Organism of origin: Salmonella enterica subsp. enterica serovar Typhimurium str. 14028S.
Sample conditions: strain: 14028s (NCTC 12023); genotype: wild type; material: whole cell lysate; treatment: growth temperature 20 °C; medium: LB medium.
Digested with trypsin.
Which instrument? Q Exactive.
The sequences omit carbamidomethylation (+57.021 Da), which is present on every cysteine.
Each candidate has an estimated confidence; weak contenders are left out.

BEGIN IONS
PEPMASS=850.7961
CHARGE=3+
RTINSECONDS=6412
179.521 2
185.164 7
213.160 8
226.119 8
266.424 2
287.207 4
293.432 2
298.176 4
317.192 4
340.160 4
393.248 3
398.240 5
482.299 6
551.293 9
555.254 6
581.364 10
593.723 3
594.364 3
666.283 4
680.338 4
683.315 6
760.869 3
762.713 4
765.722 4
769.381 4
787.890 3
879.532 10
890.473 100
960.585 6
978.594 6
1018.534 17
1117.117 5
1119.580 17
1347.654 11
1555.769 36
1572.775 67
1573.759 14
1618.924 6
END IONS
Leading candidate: LVGQPVTIAVPQNNTQPLESFAAR
Confidence in the match: near certain, 99%
PTMs: none | Calculated mass: 2549.3602 Da | Matched intensity: 85% | Measured neutral mass: 2549.366 Da | Order not shown by the fragments: L1-V2, G3-Q4, P5-V6, T7-A9, P11-Q12, P17-L18, S20-F21, A22-R24
Peak assignments: {"a2": 185.16, "b2": 213.16, "int QP": 226.12, "int PVT": 298.18, "y3": 317.19, "int PQN": 340.16, "b4": 398.24, "int PVTIA": 482.30, "y5": 551.29, "int PQNNT": 555.25, "int PVTIAV": 581.36, "b6": 594.36, "y6": 680.34, "int PQNNTQ": 683.32, "b9": 879.53, "y8": 890.47, "b10-H2O": 960.59, "b10": 978.59, "y9": 1018.53, "y10": 1119.58, "y12": 1347.65, "y14-NH3": 1555.77, "y14": 1572.78}